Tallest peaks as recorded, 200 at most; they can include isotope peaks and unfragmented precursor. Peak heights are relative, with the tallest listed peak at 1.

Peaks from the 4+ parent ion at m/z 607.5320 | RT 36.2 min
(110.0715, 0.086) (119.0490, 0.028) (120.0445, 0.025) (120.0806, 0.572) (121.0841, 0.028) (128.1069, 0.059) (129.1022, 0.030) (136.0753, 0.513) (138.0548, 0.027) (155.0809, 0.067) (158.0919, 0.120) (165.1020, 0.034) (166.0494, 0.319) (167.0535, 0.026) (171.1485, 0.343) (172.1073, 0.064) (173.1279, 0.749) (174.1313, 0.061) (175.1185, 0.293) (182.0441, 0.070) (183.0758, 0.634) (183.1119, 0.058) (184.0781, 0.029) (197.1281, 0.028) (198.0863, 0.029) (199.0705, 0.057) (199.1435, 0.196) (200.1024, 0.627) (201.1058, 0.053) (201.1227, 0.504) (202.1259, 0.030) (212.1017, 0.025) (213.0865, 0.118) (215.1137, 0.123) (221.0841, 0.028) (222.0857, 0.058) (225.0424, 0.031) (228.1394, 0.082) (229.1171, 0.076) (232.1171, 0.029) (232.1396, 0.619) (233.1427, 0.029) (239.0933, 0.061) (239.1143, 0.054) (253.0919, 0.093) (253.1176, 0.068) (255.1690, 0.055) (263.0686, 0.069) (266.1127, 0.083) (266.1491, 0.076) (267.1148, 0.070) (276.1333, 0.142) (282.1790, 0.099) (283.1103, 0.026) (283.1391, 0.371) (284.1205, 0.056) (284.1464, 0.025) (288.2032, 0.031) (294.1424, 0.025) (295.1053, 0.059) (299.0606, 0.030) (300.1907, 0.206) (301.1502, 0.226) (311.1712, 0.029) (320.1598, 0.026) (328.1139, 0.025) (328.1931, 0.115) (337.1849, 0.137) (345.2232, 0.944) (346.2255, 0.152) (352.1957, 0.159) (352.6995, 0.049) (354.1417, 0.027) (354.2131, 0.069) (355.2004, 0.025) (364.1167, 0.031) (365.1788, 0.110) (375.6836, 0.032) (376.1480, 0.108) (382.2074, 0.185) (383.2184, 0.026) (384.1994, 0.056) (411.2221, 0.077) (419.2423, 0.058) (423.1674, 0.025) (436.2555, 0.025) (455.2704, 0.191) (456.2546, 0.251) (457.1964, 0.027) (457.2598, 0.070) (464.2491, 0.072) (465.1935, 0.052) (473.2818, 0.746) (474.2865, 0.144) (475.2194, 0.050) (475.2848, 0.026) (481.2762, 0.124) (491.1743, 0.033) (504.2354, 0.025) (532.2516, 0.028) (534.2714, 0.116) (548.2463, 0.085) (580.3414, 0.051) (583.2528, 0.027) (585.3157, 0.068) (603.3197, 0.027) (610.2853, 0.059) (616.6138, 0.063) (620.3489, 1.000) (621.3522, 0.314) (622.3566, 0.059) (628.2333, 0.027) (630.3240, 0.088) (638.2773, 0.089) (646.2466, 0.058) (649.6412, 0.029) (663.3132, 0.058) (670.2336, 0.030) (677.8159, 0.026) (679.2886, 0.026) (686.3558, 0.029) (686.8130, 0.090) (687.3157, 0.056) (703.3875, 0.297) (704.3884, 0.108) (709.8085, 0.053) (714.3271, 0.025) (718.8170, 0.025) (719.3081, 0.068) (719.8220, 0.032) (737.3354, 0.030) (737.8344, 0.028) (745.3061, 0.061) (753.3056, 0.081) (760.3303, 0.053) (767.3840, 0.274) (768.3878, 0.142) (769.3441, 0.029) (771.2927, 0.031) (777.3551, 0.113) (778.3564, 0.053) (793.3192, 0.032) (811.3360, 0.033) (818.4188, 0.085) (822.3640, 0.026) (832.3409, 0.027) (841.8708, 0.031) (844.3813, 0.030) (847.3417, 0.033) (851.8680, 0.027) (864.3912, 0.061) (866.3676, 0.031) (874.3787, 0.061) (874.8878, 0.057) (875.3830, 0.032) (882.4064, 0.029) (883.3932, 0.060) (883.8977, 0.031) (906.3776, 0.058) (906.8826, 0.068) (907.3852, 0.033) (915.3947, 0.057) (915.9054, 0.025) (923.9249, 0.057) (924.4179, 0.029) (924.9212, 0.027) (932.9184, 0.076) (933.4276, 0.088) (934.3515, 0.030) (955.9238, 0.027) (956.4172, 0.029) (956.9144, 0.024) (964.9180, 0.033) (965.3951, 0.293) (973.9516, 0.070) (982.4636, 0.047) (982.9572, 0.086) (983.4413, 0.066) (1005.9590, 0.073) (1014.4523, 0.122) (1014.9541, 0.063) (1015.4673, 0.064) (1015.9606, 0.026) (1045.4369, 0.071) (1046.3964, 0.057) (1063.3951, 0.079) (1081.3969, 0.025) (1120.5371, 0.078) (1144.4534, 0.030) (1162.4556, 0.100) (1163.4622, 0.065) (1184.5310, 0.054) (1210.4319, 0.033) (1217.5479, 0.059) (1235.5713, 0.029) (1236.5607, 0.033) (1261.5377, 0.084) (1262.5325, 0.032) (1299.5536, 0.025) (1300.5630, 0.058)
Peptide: AQTVVVEYTHDSNTDM(+15.99)FQIGR
Conf.: 99%
Alternative assignments: nothing close
Chemical formula: C103H159N29O37S
Precursor error: -7.5 ppm
Explained intensity: 69%
Bond coverage: 15 of 20
Labelled peaks: y1 +R 175.1185, y2 +G 232.1396, y3 +I 345.2232, y4 +Q 473.2818, y5 +F 620.3489, y6 +M(+15.99) 767.3840, y6²⁺ 384.1994, y7 +D 882.4064, y10 +SNT 1184.5310, y11 +D 1299.5536, y12²⁺ +H 718.8170, y15²⁺ +EYT 915.3947, y16²⁺ +V 964.9180, y17²⁺ +V 1014.4523, b2 +AQ 200.1024, b3 +T 301.1502, y1-NH3 158.0919, y2-NH3 215.1137, y3-NH3 328.1931, y4-H2O 455.2704, y4-NH3 456.2546, y5-NH3 603.3197, y6-CH4SO 703.3875, y6-CH4SO²⁺ 352.1957, y6-NH3²⁺ 375.6836, y10-CH4SO 1120.5371, y12-CH4SO²⁺ 686.8130, y12-H2O²⁺ 709.8085, y13-H2O²⁺ 760.3303, y15-CH4SO²⁺ 883.3932, y15-H2O²⁺ 906.3776, y16-CH4SO²⁺ 932.9184, y16-H2O²⁺ 955.9238, y17-CH4SO²⁺ 982.4636, b2-NH3 183.0758, b3-H2O 283.1391, b3-NH3 284.1205, b4-H2O 382.2074, b5-H2O 481.2762, b6-H2O 580.3414, b13-NH3²⁺ 714.3271, b15-NH3²⁺ 822.3640, a2 172.1073, int. VV-CO 171.1485, int. TV-CO 173.1279, int. TV-H2O 183.1119, int. VV 199.1435, int. TV 201.1227, int. VE 229.1171, int. TH 239.1143, int. HD 253.0919, int. DM(+15.99) 263.0686, int. FQ 276.1333, int. TVV-H2O 282.1790, int. TVV 300.1907, int. THD 354.1417, int. TDM(+15.99) 364.1167, int. M(+15.99)FQ 423.1674, immonium H 110.0715, immonium F 120.0806, immonium Y 136.0753, immonium F iso1 121.0841, int. TV-CO iso1 174.1313, b2-NH3 iso1 184.0781, b2 iso1 201.1058, int. TV iso1 202.1259, y2 iso1 233.1427, y3 iso1 346.2255, y6-CH4SO²⁺ iso1 352.6995, y4-NH3 iso1 457.2598, y4 iso1 474.2865, y5 iso1 621.3522, y5 iso2 622.3566, y12-CH4SO²⁺ iso1 687.3157, y6-CH4SO iso1 704.3884, y6 iso1 768.3878, y15-CH4SO²⁺ iso1 883.8977, y15-H2O²⁺ iso1 906.8826, y15-H2O²⁺ iso2 907.3852, y16-CH4SO²⁺ iso1 933.4276, y16-H2O²⁺ iso1 956.4172, y16-H2O²⁺ iso2 956.9144, y17-CH4SO²⁺ iso1 982.9572, y17²⁺ iso1 1014.9541

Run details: Organism(s): Homo sapiens. The proteins underwent trypsin digestion. Fragmentation technique: HCD.